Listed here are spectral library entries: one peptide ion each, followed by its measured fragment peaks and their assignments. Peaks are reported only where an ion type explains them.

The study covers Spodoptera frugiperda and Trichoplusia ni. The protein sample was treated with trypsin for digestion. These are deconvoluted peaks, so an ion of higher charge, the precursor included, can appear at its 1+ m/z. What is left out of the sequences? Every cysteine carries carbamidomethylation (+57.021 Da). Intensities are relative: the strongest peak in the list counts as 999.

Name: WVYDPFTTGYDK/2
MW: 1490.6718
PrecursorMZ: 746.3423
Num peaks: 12
120.0805 67 immonium F
136.0757 173 immonium Y
147.1131 62 y1
159.0918 268 immonium W
258.1602 845 a2
286.1554 184 b2
482.2231 152 y4
583.2763 144 y5
684.3232 156 y6
928.4427 999 y8
1043.4712 138 y9
1206.5337 692 y10
Reliability: 99%

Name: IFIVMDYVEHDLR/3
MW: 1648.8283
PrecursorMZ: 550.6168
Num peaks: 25
120.0809 314 immonium F
136.0761 40 immonium Y
175.1196 43 y1
185.1647 225 internal IV-CO
201.1237 269 internal VE-CO
213.1600 154 internal IV
229.1179 143 internal VE
233.1652 665 a2
247.0766 39 internal MD
261.1603 464 b2
288.2042 335 y2
346.1447 98 internal VMD
360.2315 38 internal FIV
374.2445 35 b3
410.1416 45 internal MDY
466.2368 47 y7 2+
540.2903 150 y4
638.8109 137 y10 2+
669.3314 274 y5
768.3978 204 y6
931.4623 243 y7
1046.4889 575 y8
1177.5337 999 y9
1276.6031 138 y10
1389.6831 231 y11
Reliability: 99%